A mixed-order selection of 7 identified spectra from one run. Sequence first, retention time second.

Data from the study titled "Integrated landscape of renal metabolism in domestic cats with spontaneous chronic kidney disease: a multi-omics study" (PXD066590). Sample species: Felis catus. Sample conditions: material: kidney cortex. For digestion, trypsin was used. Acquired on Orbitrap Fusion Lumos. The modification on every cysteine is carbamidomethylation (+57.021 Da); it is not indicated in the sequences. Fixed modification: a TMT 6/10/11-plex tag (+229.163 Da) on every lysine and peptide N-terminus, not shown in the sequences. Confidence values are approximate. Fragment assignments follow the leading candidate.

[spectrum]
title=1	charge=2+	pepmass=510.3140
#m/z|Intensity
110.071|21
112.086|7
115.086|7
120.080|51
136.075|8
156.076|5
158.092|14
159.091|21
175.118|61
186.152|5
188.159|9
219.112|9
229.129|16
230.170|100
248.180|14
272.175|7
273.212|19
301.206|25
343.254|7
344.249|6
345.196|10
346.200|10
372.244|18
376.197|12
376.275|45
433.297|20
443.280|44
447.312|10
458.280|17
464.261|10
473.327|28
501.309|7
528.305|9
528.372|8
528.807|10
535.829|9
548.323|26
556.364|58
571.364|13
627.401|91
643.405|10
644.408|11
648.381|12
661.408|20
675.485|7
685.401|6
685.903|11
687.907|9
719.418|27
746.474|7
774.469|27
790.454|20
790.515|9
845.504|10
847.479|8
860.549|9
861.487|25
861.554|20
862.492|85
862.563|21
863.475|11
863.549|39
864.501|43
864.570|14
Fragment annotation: 175.12 is y1, 464.26 is y4, 648.38 is y6, 719.42 is y7, 301.21 is b1, 372.24 is b2, 443.28 is b3, 556.36 is b4, 627.40 is b5, 774.47 is b6, 845.50 is b7, 158.09 is y1-NH3, 229.13 is y2-NH3, 376.20 is y3-NH3, 273.21 is a1, 344.25 is a2, 528.37 is a4, 746.47 is a6, 501.31 is prec-H2O²⁺, 112.09 is Imm-R-NH3, 120.08 is Imm-F, 230.17 is cleaved tag
Match: AAAIAFAR
Chance of being right: 99%
Other candidates: none close
RT (min): 49.7

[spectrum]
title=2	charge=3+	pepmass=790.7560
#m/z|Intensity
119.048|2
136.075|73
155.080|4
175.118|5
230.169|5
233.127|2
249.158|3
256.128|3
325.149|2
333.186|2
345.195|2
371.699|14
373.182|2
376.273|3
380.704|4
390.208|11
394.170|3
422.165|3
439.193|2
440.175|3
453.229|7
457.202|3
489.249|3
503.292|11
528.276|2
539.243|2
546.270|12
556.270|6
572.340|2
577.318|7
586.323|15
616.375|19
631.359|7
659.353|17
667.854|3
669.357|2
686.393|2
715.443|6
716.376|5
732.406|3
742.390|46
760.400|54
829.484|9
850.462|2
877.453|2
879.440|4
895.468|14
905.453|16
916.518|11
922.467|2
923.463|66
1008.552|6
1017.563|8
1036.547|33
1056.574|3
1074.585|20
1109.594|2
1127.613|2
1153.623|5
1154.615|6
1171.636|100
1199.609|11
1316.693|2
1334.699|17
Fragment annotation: 175.12 is y1, 333.19 is y3, 390.21 is y4, 503.29 is y5, 616.38 is y6, 715.44 is y7, 829.48 is y8, 916.52 is y9, 1017.56 is y10, 1074.59 is y11, 1171.64 is y12, 586.32 is y12²⁺, 1334.70 is y13, 667.85 is y13²⁺, 345.20 is b1, 489.25 is b3, 546.27 is b4, 659.35 is b5, 760.40 is b6, 923.46 is b7, 1036.55 is b8, 1199.61 is b9, 373.18 is y4-NH3, 1056.57 is y11-H2O, 1153.62 is y12-H2O, 1154.62 is y12-NH3, 577.32 is y12-H2O²⁺, 1316.69 is y13-H2O, 742.39 is b6-H2O, 905.45 is b7-H2O, 631.36 is a5, 732.41 is a6, 895.47 is a7, 1008.55 is a8, 155.08 is int. PG, 256.13 is int. PGT, 457.20 is int. PGTSN, 556.27 is int. PGTSNV, 136.08 is Imm-Y, 230.17 is cleaved tag
Match: DGSGLTYIYPGTSNVILGGTR
Chance of being right: 99%
Other candidates: none close
RT (min): 138.1

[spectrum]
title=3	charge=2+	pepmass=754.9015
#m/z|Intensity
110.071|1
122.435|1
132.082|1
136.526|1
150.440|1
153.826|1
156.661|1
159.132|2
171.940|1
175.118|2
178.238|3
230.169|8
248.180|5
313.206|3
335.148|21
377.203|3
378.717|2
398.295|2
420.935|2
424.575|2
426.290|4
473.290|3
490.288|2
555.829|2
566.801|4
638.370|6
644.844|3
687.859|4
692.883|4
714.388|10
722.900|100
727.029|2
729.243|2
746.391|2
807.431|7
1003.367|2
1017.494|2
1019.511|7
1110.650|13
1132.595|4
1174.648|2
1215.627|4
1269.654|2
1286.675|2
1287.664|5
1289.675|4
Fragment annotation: 175.12 is y1, 335.15 is y2, 807.43 is y4, 1019.51 is y6, 1132.60 is y7, 566.80 is y7²⁺, 377.20 is b1, 490.29 is b2, 1174.65 is b6, 426.29 is b2-CH4SO, 638.37 is b4-CH4SO, 1110.65 is b6-CH4SO, 722.90 is prec-CH4SO²⁺, 746.39 is prec-NH3²⁺, 230.17 is cleaved tag
Match: M[Oxidation]LPDKDCR
Chance of being right: 99%
Other candidates: none close
RT (min): 25.4

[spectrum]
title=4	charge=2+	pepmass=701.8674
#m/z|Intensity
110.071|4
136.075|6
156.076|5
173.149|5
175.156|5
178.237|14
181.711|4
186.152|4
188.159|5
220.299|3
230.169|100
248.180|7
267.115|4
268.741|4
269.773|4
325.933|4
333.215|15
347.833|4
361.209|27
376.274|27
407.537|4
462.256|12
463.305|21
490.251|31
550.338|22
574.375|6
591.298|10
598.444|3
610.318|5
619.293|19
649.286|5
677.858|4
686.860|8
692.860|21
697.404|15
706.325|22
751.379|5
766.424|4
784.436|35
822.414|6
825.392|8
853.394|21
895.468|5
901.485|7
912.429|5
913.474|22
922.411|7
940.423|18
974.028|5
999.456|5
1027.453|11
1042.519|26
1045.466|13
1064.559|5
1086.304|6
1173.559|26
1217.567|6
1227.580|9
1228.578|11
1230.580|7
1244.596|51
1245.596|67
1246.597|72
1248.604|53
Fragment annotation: 376.27 is y1, 463.31 is y2, 550.34 is y3, 697.40 is y4, 784.44 is y5, 913.47 is y6, 1042.52 is y7, 361.21 is b1, 490.25 is b2, 619.29 is b3, 706.33 is b4, 853.39 is b5, 940.42 is b6, 1027.45 is b7, 766.42 is y5-H2O, 895.47 is y6-H2O, 922.41 is b6-H2O, 333.22 is a1, 462.26 is a2, 591.30 is a3, 825.39 is a5, 912.43 is a6, 999.46 is a7, 692.86 is prec-H2O²⁺, 230.17 is cleaved tag
Match: MEESFSSK
Chance of being right: 99%
Other candidates: none close
RT (min): 48.1

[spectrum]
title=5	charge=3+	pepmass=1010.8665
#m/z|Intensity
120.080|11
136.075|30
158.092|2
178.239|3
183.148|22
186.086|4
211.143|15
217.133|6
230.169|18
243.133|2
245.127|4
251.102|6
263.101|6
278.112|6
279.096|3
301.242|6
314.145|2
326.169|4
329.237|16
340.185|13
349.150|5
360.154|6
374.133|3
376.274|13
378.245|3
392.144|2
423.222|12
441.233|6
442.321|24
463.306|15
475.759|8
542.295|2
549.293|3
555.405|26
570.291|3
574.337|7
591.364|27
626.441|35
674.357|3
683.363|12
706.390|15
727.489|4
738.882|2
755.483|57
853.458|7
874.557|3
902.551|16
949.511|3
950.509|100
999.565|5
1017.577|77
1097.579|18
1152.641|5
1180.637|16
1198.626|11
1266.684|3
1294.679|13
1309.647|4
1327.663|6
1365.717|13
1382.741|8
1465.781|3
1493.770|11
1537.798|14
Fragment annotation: 376.27 is y1, 463.31 is y2, 591.36 is y3, 706.39 is y4, 853.46 is y5, 950.51 is y6, 475.76 is y6²⁺, 1097.58 is y7, 549.29 is y7²⁺, 1198.63 is y8, 1327.66 is y9, 1537.80 is y11, 329.24 is b1, 442.32 is b2, 555.41 is b3, 626.44 is b4, 755.48 is b5, 902.55 is b6, 1017.58 is b7, 1180.64 is b8, 1294.68 is b9, 1365.72 is b10, 1493.77 is b11, 574.34 is y3-NH3, 1309.65 is y9-H2O, 999.57 is b7-H2O, 301.24 is a1, 727.49 is a5, 874.56 is a6, 1152.64 is a8, 1266.68 is a9, 1465.78 is a11, 158.09 is int. NA-CO, 183.15 is int. PL-CO, 186.09 is int. NA, 211.14 is int. PL, 217.13 is int. FP-CO, 243.13 is int. LE, 245.13 is int. FP, 251.10 is int. DY-CO, 263.10 is int. FD, 278.11 is int. YN, 279.10 is int. DY, 314.15 is int. NAQ, 340.19 is int. PLE, 349.15 is int. YNA, 360.15 is int. PFD, 374.13 is int. EFD-H2O, 392.14 is int. EFD, 441.23 is int. PLET, 120.08 is Imm-F, 136.08 is Imm-Y, 230.17 is cleaved tag
Match: VILAEFDYNAQPLETFPFDQSK
Chance of being right: 99%
Other candidates: none close
RT (min): 158.5

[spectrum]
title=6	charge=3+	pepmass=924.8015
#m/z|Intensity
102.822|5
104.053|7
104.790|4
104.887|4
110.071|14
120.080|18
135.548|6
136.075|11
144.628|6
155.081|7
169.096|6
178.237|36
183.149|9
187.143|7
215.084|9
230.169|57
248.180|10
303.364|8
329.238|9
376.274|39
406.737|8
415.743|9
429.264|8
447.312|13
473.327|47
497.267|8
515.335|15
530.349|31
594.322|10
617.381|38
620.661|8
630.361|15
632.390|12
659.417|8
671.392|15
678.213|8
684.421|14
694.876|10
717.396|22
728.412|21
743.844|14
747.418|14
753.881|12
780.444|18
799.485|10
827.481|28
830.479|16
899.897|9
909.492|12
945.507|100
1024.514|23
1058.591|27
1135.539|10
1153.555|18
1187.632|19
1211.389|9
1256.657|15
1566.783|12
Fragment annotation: 376.27 is y1, 473.33 is y2, 530.35 is y3, 617.38 is y4, 780.44 is y5, 909.49 is y6, 1024.51 is y7, 1153.56 is y8, 515.34 is b3, 630.36 is b4, 717.40 is b5, 830.48 is b6, 945.51 is b7, 1058.59 is b8, 1187.63 is b9, 1135.54 is y8-H2O, 1256.66 is b10-H2O, 155.08 is int. GP, 104.05 is Imm-M, 136.08 is Imm-Y, 230.17 is cleaved tag
Match: SVVDSLDIESMTIEDEYSGPK
Chance of being right: 99%
Other candidates: none close
RT (min): 149.0

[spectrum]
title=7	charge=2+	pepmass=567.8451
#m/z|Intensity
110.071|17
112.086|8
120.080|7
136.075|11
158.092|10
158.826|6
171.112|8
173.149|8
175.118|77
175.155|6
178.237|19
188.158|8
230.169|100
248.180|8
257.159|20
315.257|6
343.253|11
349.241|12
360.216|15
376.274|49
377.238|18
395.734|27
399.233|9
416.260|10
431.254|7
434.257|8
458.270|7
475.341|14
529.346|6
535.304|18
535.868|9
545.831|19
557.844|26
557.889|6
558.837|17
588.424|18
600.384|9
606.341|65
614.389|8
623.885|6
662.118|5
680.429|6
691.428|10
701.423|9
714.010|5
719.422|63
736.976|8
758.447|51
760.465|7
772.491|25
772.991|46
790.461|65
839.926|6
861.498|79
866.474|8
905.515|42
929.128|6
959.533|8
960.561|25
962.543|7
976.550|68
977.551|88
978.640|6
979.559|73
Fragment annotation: 175.12 is y1, 416.26 is y4, 529.35 is y5, 600.38 is y6, 701.42 is y7, 758.45 is y8, 377.24 is b1, 434.26 is b2, 535.30 is b3, 606.34 is b4, 719.42 is b5, 790.46 is b6, 861.50 is b7, 960.56 is b8, 158.09 is y1-NH3, 257.16 is y2-NH3, 399.23 is y4-NH3, 349.24 is a1, 691.43 is a5, 558.84 is prec-H2O²⁺, 171.11 is int. AV, 112.09 is Imm-R-NH3, 120.08 is Imm-F, 230.17 is cleaved tag
Match: FGTAIAAVR
Chance of being right: 99%
Other candidates: none close
RT (min): 72.6